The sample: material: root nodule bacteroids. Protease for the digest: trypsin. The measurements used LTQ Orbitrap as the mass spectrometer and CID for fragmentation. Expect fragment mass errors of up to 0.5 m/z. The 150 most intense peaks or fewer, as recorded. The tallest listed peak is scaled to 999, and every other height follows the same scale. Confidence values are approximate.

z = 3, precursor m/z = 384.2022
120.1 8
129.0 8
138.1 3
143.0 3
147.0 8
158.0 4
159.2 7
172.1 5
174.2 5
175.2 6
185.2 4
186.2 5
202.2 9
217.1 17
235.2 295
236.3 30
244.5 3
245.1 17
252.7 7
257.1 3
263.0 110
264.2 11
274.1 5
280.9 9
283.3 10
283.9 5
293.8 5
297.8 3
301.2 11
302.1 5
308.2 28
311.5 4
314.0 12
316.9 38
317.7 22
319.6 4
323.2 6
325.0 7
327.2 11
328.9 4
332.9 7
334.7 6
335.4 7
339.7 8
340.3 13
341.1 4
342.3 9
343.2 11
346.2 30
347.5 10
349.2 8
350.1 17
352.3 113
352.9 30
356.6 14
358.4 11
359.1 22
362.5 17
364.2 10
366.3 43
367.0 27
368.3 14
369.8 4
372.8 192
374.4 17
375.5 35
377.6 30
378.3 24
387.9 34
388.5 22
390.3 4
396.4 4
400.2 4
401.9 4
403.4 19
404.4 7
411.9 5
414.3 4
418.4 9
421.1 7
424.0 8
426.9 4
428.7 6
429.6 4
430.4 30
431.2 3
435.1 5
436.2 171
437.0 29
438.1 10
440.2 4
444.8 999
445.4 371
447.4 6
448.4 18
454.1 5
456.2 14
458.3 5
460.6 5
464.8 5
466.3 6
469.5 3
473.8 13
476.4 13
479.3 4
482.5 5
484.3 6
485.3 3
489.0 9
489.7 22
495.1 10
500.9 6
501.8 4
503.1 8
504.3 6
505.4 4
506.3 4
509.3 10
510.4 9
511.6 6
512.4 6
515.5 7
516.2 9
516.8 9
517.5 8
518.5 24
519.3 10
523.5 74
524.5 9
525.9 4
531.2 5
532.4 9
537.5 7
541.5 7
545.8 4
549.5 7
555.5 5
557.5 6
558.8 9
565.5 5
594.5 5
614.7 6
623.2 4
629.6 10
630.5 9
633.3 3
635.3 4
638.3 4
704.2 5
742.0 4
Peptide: DFNAAQTGAKK, probability 99%
PTMs: none; Molecular formula: C49H79N15O17; Error: +6.0 ppm; Species: Rhizobium leguminosarum; Residues whose order the peaks leave open: Q6-G8, A9-K11
Assignments: 444.8 is y9²⁺, 235.2 is a2 or y7³⁺, 436.2 is y9-H2O²⁺ or y9-NH3²⁺, 352.3 is y7²⁺, 263.0 is b2, 316.9 is y6²⁺, 387.9 is y8²⁺, 346.2 is y3, 378.3 is prec-H2O³⁺, 518.5 is y10²⁺, 359.1 is b3-H2O